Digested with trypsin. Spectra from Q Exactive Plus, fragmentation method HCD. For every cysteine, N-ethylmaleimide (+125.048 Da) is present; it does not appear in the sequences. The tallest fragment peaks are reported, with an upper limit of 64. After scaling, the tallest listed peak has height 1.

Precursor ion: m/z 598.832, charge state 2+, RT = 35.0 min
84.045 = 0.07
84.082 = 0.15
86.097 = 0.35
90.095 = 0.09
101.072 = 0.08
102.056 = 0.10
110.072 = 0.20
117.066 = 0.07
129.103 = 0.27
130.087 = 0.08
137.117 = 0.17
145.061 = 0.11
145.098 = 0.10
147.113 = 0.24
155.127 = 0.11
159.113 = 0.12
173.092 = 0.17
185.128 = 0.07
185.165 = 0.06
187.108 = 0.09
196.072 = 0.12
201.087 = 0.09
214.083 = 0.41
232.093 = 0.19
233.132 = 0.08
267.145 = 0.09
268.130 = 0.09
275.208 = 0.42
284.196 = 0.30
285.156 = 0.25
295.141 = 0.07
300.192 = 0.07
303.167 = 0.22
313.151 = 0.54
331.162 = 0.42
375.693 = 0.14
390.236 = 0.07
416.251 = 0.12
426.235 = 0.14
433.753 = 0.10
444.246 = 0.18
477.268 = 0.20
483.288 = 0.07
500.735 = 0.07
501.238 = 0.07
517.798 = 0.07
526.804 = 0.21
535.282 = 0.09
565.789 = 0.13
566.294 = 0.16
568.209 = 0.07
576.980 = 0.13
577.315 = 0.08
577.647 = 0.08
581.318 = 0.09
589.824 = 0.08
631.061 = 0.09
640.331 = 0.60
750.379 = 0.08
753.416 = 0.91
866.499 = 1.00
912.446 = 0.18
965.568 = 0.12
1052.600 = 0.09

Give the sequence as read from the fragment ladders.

Precursor m/z 598.832, charge 2+, neutral mass 1195.649 Da.

From a start of water plus a proton (19.018), the y ions read from the C-terminal end:
y1 147.113: +128.095 = K
y2 275.208: +128.095 = K
y3 390.236: +115.028 = D
y4 477.268: +87.032 = S
y5 640.331: +163.063 = Y
y6 753.416: +113.085 = L/I
y7 866.499: +113.083 = L/I
y8 965.568: +99.069 = V
y9 1052.600: +87.032 = S
What remains between the final y ion and the whole peptide (MH+)? 144.06 = a gap that fits G + S (order open)

b ions: N-terminus first, starting mass one proton (1.007):
b2 145.061: +144.054 = a gap that fits G + S (order open)
b3 232.093: +87.032 = S
b4 331.162: +99.069 = V
b5 444.246: +113.084 = L/I

Putting the steps together: (144.054 Da)SVLLYSDKK. This is not a full sequence. I and L are not distinguished.

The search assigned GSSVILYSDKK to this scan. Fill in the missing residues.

GS accounts for the 144.054 gap (calc. 144.053).
Total: 1195.645 Da calculated, 1195.649 Da from the precursor.

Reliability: 0.99
Annotation:
immonium K-NH3 84.08
immonium L/I 86.10
a(2) 117.07
y(1)-H2O 129.10
y(1)-NH3 130.09
b(2) 145.06
y(1) 147.11
SV-CO internal 159.11
SV internal 187.11
b(3)-H2O 214.08
b(3) 232.09
y(2) 275.21
SVI internal 300.19
a(4) 303.17
b(4)-H2O 313.15
b(4) 331.16
y(3) 390.24
a(5) 416.25
b(5)-H2O 426.24
y(7)++ 433.75
b(5) 444.25
y(4) 477.27
y(8)++ 483.29
y(9)-H2O++ 517.80
y(9)++ 526.80
p-H2O++ 589.82
y(5) 640.33
y(6) 753.42
y(7) 866.50
y(8) 965.57
y(9) 1052.60